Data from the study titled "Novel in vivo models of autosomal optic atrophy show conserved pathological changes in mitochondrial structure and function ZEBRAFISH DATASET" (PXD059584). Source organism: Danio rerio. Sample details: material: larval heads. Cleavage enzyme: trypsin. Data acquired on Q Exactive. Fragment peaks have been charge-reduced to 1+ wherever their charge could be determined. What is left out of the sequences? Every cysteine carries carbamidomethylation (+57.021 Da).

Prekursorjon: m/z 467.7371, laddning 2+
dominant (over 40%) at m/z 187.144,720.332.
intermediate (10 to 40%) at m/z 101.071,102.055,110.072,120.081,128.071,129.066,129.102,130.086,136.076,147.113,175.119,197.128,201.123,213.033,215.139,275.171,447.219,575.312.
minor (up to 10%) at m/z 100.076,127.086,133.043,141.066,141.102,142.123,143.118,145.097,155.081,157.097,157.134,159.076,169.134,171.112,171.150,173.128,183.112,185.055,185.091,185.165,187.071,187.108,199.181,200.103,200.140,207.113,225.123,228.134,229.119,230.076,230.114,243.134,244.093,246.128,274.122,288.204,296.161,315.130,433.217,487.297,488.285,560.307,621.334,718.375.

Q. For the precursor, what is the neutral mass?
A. 933.460 Da, where the mass equals 2 times (m/z − 1.00728).

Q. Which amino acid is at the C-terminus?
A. K (lysine).

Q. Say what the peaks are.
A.
- 101.071: int(GA-CO)
- 129.066: int(GA)
- 129.102: y1-H2O
- 130.086: y1-NH3
- 133.043: immonium C(cam)
- 143.118: int(LG-CO)
- 147.113: y1
- 171.112: int(LG)
- 187.144: a2
- 197.128: b2-H2O
- 200.140: y2-H2O
- 201.123: y2-NH3
- 215.139: b2
- 230.076: int(GDG)
- 244.093: int(DGA)
- 246.128: int(IC-CO)
- 274.122: int(IC)
- 275.171: y3
- 447.219: y5
- 560.307: y6
- 720.332: y7

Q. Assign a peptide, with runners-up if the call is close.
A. TICLGDGAK, confident

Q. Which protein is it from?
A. Nucleophosmin/nucleoplasmin, 3 (npm3, Q5BLA5), residues 53 to 61.

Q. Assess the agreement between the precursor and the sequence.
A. Referenced to the computed m/z of 467.7368, the error is +0.7 ppm.

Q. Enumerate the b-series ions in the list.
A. b2.

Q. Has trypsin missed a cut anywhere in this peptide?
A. There are none.